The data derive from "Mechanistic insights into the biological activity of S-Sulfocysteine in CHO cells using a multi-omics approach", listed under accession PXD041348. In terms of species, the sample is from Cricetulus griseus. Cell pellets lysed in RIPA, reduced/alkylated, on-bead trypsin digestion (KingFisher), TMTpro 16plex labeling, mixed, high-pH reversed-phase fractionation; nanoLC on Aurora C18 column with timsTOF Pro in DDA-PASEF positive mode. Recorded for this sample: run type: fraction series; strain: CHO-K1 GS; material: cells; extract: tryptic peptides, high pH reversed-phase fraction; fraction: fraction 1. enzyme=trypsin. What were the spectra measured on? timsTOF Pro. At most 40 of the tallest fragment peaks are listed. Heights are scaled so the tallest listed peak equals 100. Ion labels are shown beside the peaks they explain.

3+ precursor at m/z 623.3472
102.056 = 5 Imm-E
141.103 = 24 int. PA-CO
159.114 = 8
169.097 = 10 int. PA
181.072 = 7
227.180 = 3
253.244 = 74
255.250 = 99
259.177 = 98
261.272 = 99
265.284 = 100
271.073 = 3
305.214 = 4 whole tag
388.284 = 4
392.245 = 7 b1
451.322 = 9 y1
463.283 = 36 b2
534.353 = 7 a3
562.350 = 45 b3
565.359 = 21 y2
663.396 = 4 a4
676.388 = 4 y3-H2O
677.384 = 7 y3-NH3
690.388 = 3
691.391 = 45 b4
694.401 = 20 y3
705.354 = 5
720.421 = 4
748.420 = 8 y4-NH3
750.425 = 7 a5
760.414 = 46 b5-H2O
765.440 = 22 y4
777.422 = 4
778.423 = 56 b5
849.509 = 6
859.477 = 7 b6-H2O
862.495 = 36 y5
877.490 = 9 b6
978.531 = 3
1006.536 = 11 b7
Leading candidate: [TMTpro]-SAVESVEPAENK[TMTpro] (confidence 0.99)
Share of listed intensity explained: 46% | Backbone bonds with an ion: 11 of 11 | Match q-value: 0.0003 | Residues the ladder does not order: none